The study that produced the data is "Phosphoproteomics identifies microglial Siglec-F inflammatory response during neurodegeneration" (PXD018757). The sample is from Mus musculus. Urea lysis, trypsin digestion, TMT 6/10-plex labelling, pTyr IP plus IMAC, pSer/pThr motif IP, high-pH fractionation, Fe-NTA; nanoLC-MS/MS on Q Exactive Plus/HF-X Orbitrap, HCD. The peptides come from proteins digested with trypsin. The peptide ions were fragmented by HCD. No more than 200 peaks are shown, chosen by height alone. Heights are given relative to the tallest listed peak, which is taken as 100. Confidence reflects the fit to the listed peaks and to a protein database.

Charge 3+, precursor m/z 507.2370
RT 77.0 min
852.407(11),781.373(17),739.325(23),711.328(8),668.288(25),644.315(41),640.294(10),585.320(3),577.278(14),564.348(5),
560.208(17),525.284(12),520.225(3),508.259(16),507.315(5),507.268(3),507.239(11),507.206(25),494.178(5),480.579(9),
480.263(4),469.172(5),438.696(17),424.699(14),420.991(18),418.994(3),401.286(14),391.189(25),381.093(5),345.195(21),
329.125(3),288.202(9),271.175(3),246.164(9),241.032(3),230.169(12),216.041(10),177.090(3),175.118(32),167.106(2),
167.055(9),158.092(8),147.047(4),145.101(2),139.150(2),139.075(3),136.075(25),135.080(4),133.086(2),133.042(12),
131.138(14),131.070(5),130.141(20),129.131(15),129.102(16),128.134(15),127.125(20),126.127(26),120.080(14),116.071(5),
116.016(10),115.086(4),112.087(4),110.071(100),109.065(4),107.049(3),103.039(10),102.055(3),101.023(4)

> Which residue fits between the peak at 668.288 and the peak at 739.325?
A difference of 71.037 is observed; it matches alanine (A), residue mass 71.037.

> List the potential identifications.
[+229.1629]-DYC[+57.0215]AHY[+79.9663]LIR [very high]

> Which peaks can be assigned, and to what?
110.071,immonium H
112.087,immonium R-NH3
126.127,reporter ion
127.125,reporter ion
128.134,reporter ion
129.131,reporter ion
130.141,reporter ion
131.138,reporter ion
133.042,immonium C(cam)
136.075,immonium Y
158.092,y1-NH3
175.118,y1
216.041,immonium Y(ph)
230.169,cleaved tag
271.175,y2-NH3
288.202,y2
345.195,b1
381.093,internal-HY[+79.9663]
391.189,y5++
401.286,y3
438.696,b5++
480.263,a2
494.178,internal-HY[+79.9663]L
560.208,b6++
640.294,a3
644.315,y4
668.288,b3
711.328,a4
739.325,b4
781.373,y5
852.407,y6

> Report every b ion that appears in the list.
b1, b3, b4, b5 and b6.

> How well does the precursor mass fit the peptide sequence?
Theoretical m/z = 507.2371, thus error = -0.1 ppm.

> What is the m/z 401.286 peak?
The peak at m/z 401.286 is y3: the last 3 residues (LIR), charge 1+.